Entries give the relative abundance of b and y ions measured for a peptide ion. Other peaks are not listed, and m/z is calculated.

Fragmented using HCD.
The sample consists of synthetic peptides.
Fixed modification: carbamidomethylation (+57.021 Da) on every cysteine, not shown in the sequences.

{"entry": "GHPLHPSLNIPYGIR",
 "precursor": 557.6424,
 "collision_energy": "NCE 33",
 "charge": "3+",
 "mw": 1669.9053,
 "peaks": [[175.1190,220,"y(1)"],[195.0876,778,"b(2)"],[303.1739,170,"y(5)(2+)"],[345.2245,55,"y(3)"],[363.6877,35,"b(7)(2+)"],[405.2245,43,"b(4)"],[477.2512,204,"b(9)(2+)"],[508.2878,93,"y(4)"],[533.7933,64,"b(10)(2+)"],[542.2834,178,"b(5)"],[565.3218,78,"y(10)(2+)"],[605.3406,999,"y(5)"],[633.8513,111,"y(11)(2+)"],[718.4246,93,"y(6)"],[738.9197,191,"y(13)(2+)"],[832.4676,176,"y(7)"],[945.5516,78,"y(8)"],[953.4952,99,"b(9)"],[1032.5836,80,"y(9)"],[1129.6365,319,"y(10)"]]}

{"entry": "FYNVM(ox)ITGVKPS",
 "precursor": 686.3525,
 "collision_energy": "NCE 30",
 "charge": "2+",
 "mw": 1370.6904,
 "peaks": [[106.0499,26,"y(1)"],[203.1026,999,"y(2)"],[311.1390,415,"b(2)"],[331.1976,676,"y(3)"],[424.7310,22,"y(8)(2+)"],[425.1819,513,"b(3)"],[430.2660,29,"y(4)"],[487.2875,188,"y(5)"],[524.2504,117,"b(4)"],[531.2866,19,"y(10)(2+)"],[588.3351,326,"y(6)"],[612.8183,36,"y(11)(2+)"],[671.2858,123,"b(5)"],[701.4192,232,"y(7)"],[848.4546,409,"y(8)"],[885.4175,18,"b(7)"],[942.4390,37,"b(8)"],[947.5230,205,"y(9)"],[1041.5073,70,"b(9)"],[1061.5659,341,"y(10)"],[1169.6023,21,"b(10)"],[1224.6293,32,"y(11)"]]}

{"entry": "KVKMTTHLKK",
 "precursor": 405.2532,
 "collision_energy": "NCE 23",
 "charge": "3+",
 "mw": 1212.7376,
 "peaks": [[147.1128,164,"y(1)"],[388.2918,105,"y(3)"],[413.7338,177,"b(7)(2+)"],[470.2758,213,"b(8)(2+)"],[493.7944,632,"y(8)(2+)"],[525.3508,137,"y(4)"],[534.3234,187,"b(9)(2+)"],[543.3286,999,"y(9)(2+)"],[858.4866,116,"y(7)"]]}

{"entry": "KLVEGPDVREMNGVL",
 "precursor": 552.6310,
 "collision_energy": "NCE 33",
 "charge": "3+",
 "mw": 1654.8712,
 "peaks": [[132.1019,999,"y(1)"],[231.1703,44,"y(2)"],[242.1863,84,"b(2)"],[341.2547,116,"b(3)"],[470.2973,71,"b(4)"],[497.7876,17,"b(9)(2+)"],[527.3188,68,"b(5)"],[562.3090,85,"b(10)(2+)"],[627.8292,183,"b(11)(2+)"],[684.8506,133,"b(12)(2+)"],[713.3614,909,"b(13)(2+)"],[739.3985,121,"b(7)"],[762.8956,195,"b(14)(2+)"],[764.3954,31,"y(14)(2+)"]]}